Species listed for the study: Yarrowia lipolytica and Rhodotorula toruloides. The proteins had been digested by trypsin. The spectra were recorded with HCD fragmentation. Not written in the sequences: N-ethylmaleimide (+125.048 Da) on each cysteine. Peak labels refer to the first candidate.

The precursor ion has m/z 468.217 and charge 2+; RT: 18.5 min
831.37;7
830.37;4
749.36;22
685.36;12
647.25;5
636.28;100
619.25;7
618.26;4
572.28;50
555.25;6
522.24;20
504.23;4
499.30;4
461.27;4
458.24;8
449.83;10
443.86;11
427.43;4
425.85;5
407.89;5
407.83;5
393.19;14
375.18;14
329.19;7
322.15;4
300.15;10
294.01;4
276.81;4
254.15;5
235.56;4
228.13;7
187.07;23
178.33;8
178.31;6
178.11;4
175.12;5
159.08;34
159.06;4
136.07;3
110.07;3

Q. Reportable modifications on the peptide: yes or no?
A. Yes, the peptide bears oxidation on M7.

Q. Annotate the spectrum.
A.
| m/z | ion |
|---|---|
| 159.08 | a2 |
| 175.12 | y1 |
| 187.07 | b2 |
| 228.13 | int(IN) |
| 300.15 | b3 |
| 322.15 | y2 |
| 329.19 | y3-CH4SO |
| 375.18 | y6++ |
| 393.19 | y3 |
| 458.24 | y4-CH4SO |
| 504.23 | y4-H2O |
| 522.24 | y4 |
| 572.28 | y5-CH4SO |
| 618.26 | y5-H2O |
| 619.25 | y5-NH3 |
| 636.28 | y5 |
| 685.36 | y6-CH4SO |
| 749.36 | y6 |

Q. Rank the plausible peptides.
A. DAINEAM(ox)R
Probability: 0.99